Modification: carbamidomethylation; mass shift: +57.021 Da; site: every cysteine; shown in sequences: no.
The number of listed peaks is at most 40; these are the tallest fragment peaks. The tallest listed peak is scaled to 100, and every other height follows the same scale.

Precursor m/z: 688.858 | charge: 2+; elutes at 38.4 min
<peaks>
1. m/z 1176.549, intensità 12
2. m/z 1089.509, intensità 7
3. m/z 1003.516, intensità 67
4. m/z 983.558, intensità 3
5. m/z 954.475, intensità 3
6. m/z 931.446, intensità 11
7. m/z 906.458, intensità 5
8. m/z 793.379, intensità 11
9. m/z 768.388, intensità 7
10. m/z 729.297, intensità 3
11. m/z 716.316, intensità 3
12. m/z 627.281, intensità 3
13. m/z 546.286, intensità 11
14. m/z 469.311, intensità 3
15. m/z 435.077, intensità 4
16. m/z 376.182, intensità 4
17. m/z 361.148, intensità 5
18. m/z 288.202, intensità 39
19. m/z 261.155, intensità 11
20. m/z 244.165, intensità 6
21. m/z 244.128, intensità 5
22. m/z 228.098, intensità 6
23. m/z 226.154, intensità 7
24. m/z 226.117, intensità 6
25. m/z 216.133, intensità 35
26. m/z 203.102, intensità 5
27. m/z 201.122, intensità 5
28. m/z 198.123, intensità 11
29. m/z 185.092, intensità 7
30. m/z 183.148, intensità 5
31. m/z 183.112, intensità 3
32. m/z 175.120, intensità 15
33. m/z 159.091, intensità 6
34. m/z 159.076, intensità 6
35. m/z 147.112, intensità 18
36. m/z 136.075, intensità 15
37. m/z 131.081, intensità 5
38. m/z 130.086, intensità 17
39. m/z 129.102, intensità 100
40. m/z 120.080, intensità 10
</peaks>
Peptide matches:
* SASKPIGFEGDLR, confident, 99%
Mods: none | Elemental formula: C60H97N17O20 | Calculated monoisotopic mass: 1375.7096 Da | Share of listed intensity explained: 34% | Bond coverage: 6 of 12 | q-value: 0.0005 | Protein match: Actin-related protein 8 (Actr8, Q8R2S9) | Location: 444-456 | Taxon: Mus musculus
Peak assignments: 120.080 imm(F), 131.081 a2, 159.076 b2, 175.120 y1, 228.098 b3-H2O, 288.202 y2, 793.379 y7, 906.458 y8, 1003.516 y9, 1089.509 b11

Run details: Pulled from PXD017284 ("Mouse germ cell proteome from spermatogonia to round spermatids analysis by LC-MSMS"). Sample species: Mus musculus. The sample: material: male germ cells; fraction: fraction 1. Digestion protease: trypsin. MS/MS on Q Exactive HF, fragmentation by HCD.